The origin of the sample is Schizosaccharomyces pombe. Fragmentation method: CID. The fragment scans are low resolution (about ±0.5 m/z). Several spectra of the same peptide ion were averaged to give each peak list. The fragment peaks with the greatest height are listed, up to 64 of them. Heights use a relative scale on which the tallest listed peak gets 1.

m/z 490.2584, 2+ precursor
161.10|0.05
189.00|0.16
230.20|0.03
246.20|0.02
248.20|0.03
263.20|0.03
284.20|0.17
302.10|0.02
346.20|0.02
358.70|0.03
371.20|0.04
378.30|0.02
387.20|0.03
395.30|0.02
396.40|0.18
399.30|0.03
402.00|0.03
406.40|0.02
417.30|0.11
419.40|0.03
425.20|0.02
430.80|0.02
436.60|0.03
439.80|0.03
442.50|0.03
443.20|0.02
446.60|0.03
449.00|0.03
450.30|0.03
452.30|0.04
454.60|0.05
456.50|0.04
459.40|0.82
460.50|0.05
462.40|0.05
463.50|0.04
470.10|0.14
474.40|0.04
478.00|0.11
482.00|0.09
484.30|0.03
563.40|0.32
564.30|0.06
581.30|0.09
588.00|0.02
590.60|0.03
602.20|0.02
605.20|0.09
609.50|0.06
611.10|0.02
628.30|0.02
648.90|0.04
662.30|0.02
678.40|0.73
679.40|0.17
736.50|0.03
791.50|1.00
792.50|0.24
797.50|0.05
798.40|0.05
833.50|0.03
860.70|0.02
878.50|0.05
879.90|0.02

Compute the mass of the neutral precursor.
978.502 Da = 2 × (m/z − 1.00728).

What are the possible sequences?
1) TSLDAPFTK: 99%

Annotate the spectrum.
a2 at 161.10, b2 at 189.00, y2-H2O at 230.20, y2 at 248.20, b3-H2O at 284.20, y3-NH3 at 378.30, y3 at 395.30, y7^2+ at 396.40, b4-H2O at 399.30, b4 at 417.30, y4-H2O at 474.40, y5 at 563.40, y5 isotope at 564.30, y6 at 678.40, y6 isotope at 679.40, y7 at 791.50, y7 isotope at 792.50, b8 at 833.50, y8 at 878.50

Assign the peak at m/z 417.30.
m/z 417.30, ion b4, the first 4 residues (TSLD), charge 1+.

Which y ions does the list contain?
y2, y3, y5, y6, y7 and y8.